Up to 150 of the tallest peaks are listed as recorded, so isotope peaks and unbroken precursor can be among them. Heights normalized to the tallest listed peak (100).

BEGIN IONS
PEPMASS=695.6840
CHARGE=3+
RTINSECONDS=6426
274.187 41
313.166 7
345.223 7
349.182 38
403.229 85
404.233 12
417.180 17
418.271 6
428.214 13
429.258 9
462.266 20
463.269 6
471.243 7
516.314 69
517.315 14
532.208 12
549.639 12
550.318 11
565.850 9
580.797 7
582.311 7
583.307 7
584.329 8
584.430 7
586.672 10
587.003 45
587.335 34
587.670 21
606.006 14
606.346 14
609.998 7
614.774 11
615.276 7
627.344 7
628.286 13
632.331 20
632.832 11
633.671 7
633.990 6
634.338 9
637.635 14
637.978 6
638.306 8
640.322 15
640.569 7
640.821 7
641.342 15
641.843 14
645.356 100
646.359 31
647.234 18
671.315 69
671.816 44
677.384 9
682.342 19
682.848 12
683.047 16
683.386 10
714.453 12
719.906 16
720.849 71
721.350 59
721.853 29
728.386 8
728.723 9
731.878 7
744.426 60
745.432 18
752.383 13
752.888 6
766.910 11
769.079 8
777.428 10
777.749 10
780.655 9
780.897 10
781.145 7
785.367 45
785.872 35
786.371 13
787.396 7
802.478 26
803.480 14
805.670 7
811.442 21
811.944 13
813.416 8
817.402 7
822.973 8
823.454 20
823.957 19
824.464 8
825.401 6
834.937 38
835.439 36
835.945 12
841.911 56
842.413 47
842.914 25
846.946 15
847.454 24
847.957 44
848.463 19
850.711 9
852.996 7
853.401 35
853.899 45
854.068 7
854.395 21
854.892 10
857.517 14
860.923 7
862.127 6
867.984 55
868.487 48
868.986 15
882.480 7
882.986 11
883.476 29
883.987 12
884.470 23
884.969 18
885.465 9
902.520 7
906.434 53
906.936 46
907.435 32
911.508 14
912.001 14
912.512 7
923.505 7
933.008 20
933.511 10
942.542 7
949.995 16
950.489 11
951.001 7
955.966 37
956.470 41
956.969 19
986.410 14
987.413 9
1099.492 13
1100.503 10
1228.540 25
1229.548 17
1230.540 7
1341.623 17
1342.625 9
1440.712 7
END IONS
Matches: {"ADMVDDPELLELVELEVR": 0.99}
PTMs: none
Formula: C90H149N21O33S
Calculated mass: 2084.0347 Da
Cleavages seen: 12 of 17
Residues whose order the peaks leave open: A1-D2, M3-V4, P7-L9, V17-R18
Peaks accounted for:
- y2, 274.19
- y3, 403.23
- y3 13C, 404.23
- b4, 417.18
- y7^2, 429.26
- internal-ELVE, 471.24
- y4, 516.31
- y4 13C, 517.32
- b5, 532.21
- y9^2, 550.32
- internal-PELLE, 582.31
- y5-18, 627.34
- y5, 645.36
- y5 13C, 646.36
- b6, 647.23
- y12^2, 719.91
- y6, 744.43
- y6 13C, 745.43
- y13^2, 777.43
- y14^2, 834.94
- y14^2 13C, 835.44
- y14^2 13C2, 835.95
- y7, 857.52
- y16^2, 950.00
- y16^2 13C, 950.49
- b9, 986.41
- b9 13C, 987.41
- b10, 1099.49
- b10 13C, 1100.50
- b11, 1228.54
- b11 13C, 1229.55
- b12, 1341.62
- b12 13C, 1342.63

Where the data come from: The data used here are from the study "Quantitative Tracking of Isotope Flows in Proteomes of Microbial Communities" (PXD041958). The peptides come from proteins digested with trypsin. Spectra were recorded on LTQ Orbitrap Velos using CID fragmentation.